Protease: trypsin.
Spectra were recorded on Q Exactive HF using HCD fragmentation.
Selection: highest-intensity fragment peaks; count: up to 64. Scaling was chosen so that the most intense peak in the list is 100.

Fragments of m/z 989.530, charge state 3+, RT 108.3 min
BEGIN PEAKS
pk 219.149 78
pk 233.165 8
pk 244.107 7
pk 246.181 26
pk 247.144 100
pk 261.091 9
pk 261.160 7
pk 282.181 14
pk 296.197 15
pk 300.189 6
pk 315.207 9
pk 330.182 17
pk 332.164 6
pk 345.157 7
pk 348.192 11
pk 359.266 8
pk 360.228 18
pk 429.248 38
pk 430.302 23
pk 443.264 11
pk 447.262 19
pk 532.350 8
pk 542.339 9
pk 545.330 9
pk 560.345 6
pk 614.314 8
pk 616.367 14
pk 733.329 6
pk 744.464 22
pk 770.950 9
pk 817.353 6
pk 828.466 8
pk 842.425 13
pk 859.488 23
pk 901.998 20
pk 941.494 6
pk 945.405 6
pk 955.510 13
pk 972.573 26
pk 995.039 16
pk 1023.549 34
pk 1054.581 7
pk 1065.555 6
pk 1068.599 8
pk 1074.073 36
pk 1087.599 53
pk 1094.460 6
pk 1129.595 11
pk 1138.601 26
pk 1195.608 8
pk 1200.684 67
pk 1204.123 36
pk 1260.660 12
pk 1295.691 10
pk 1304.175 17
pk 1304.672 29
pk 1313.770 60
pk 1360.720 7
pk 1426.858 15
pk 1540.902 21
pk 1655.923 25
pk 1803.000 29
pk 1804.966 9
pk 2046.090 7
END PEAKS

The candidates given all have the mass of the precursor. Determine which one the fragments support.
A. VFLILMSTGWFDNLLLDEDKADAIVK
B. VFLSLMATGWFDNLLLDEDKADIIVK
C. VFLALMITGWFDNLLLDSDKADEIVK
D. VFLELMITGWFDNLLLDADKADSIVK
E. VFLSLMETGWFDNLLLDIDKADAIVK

E, namely VFLSLMETGWFDNLLLDIDKADAIVK.

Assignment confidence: 99%
What each peak is: {"y2 +VK": 246.181, "y3 +I": 359.266, "y4 +A": 430.302, "y5 +D": 545.330, "y6 +A": 616.367, "y7 +K": 744.464, "y8 +D": 859.488, "y9 +I": 972.573, "y10 +D": 1087.599, "y11 +L": 1200.684, "y12 +L": 1313.770, "y13 +L": 1426.858, "y14 +N": 1540.902, "y14^2": 770.950, "y15 +D": 1655.923, "y15^2": 828.466, "y16 +F": 1803.000, "y16^2": 901.998, "y17^2 +W": 995.039, "y18 +G": 2046.090, "y18^2": 1023.549, "y19^2 +T": 1074.073, "y20^2 +E": 1138.601, "y21^2 +M": 1204.123, "y22^2 +L": 1260.660, "y23^2 +S": 1304.175, "y24^2 +L": 1360.720, "b2 +VF": 247.144, "b3 +L": 360.228, "b4 +S": 447.262, "b5 +L": 560.345, "y19-17^2": 1065.555, "y20-18^2": 1129.595, "y21-17^2": 1195.608, "b4-18": 429.248, "b5-18": 542.339, "a2": 219.149, "a5": 532.350, "int. FL-28": 233.165, "int. GW": 244.107, "int. ME": 261.091, "int. FL": 261.160, "int. FLS-18": 330.182, "int. SLM": 332.164, "int. TGW": 345.157, "int. FLS": 348.192, "y23^2+i": 1304.672}